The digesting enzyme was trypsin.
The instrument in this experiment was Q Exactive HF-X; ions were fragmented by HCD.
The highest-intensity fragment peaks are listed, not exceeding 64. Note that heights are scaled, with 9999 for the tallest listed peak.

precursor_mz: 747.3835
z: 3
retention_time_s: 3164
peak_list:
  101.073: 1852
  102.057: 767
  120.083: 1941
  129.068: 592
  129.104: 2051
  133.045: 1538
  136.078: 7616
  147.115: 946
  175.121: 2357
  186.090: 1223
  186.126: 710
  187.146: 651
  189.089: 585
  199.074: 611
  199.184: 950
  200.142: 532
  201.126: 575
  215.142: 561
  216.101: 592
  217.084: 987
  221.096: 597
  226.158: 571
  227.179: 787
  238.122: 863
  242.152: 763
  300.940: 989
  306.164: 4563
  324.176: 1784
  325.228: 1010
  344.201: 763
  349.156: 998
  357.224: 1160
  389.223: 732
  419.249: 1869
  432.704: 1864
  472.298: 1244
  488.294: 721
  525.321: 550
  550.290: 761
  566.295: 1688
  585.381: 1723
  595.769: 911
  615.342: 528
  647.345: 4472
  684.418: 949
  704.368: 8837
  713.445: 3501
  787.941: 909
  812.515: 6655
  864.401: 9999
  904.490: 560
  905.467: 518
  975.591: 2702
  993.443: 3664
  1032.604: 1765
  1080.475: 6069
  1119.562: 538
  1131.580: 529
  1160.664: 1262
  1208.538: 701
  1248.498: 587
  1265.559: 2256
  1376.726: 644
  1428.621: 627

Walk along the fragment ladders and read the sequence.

Charge 3+ and m/z 747.3835 put the neutral mass of the precursor at 2239.129 Da.

Stepping through the y ions from the C-terminus, beginning from water plus a proton (19.018):
y1 175.121: +156.103 = R
y2 306.164: +131.043 = M
y3 419.249: +113.085 = L/I
y4 550.290: +131.041 = M
y5 647.345: +97.055 = P
y6 704.368: +57.023 = G
y7 864.401: +160.033 = C(+57.02)
y8 993.443: +129.042 = E
y9 1080.475: +87.032 = S
y10 1208.538: +128.063 = Q
y11 1265.559: +57.021 = G
y12 1428.621: +163.062 = Y
The last y ion falls 811.51 short of MH+, which corresponds to a gap that this step does not resolve

The b ladder begins at 1.007 (a proton) and is read from the N-terminus:
b2 226.158: +225.151 = a gap, perhaps K + P
b3 325.228: +99.070 = V
b4 472.298: +147.070 = F
b5 585.381: +113.083 = L/I
b6 713.445: +128.064 = Q
b7 812.515: +99.070 = V
b9 1032.604: +220.089 = a gap, perhaps G + Y
b10 1160.664: +128.060 = Q

That gives [225.151]VFLQVYGQSEC(cam)GPMLMR; these steps do not settle the rest. Any L could be I.

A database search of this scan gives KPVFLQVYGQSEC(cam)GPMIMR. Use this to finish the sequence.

225.151 = KP (calculated 225.148)
The peptide's calculated mass is 2239.095 Da.

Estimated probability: 99%
Ion assignments:
- imm(Q), 101.073
- imm(E), 102.057
- imm(F), 120.083
- imm(C(cam)), 133.045
- imm(Y), 136.078
- y1, 175.121
- internal GQ, 186.090
- internal SE-CO, 189.089
- internal SE-H2O, 199.074
- internal QS, 216.101
- internal SE, 217.084
- internal YG, 221.096
- b2, 226.158
- internal LQ, 242.152
- y2, 306.164
- y5^2+, 324.176
- b3, 325.228
- internal PVF, 344.201
- internal YGQ, 349.156
- b6^2+, 357.224
- internal FLQ, 389.223
- y3, 419.249
- y7^2+, 432.704
- b4, 472.298
- b8^2+, 488.294
- y4, 550.290
- b5, 585.381
- y10-H2O^2+, 595.769
- b11-H2O^2+, 615.342
- y5, 647.345
- internal PVFLQV, 684.418
- y6, 704.368
- b6, 713.445
- b7, 812.515
- y7, 864.401
- y8, 993.443
- b9, 1032.604
- y9, 1080.475
- b10, 1160.664
- y10, 1208.538
- y11, 1265.559
- y12, 1428.621